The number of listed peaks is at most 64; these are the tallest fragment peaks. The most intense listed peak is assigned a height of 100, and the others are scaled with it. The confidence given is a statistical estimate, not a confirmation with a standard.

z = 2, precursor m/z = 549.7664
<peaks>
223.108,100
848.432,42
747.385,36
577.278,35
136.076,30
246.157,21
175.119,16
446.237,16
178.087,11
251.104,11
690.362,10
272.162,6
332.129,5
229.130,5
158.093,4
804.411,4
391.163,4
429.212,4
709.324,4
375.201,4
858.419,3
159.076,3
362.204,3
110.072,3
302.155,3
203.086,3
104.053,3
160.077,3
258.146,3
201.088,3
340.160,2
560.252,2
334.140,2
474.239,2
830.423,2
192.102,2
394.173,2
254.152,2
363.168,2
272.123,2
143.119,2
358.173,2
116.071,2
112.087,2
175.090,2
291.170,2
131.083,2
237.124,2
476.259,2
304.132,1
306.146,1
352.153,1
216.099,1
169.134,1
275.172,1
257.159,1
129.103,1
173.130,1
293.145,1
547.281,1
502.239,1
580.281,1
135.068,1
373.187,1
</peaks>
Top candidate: SYTGLMAEAR, 99%
PTMs: none
Formula: C46H75N13O16S
Monoisotopic mass: 1097.5175 Da
Mass error: +0.6 ppm
Intensity explained: 85%
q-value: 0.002
Measured neutral mass: 1097.518 Da
Residues whose order the peaks leave open: S1-Y2
Fragment matches:
| m/z | ion |
|---|---|
| 104.053 | imm M |
| 112.087 | imm R-17 |
| 131.083 | internal TG-28 |
| 136.076 | imm Y |
| 158.093 | y1-17 |
| 159.076 | internal TG |
| 175.090 | internal MA-28 |
| 175.119 | y1 |
| 201.088 | internal AE |
| 203.086 | internal MA |
| 223.108 | a2 |
| 229.130 | y2-17 |
| 246.157 | y2 |
| 251.104 | b2 |
| 254.152 | internal TGL-18 |
| 272.123 | internal AEA |
| 272.162 | internal TGL |
| 302.155 | internal GLM |
| 332.129 | internal MAE |
| 334.140 | b3-18 |
| 352.153 | b3 |
| 358.173 | y3-17 |
| 373.187 | internal GLMA |
| 375.201 | y3 |
| 391.163 | b4-18 |
| 429.212 | y4-17 |
| 446.237 | y4 |
| 560.252 | y5-17 |
| 577.278 | y5 |
| 690.362 | y6 |
| 747.385 | y7 |
| 830.423 | y8-18 |
| 848.432 | y8 |

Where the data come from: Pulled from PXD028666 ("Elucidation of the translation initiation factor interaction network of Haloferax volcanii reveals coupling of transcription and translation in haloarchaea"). The sample was sourced from Haloferax volcanii. Sample details: material: cytoplasmic extract, nickel affinity eluate; extract: His6-tag co-affinity isolation, tryptic digest. Protein cleavage by trypsin. The peptide ions were fragmented by HCD; the mass spectrometer was LTQ Orbitrap Velos.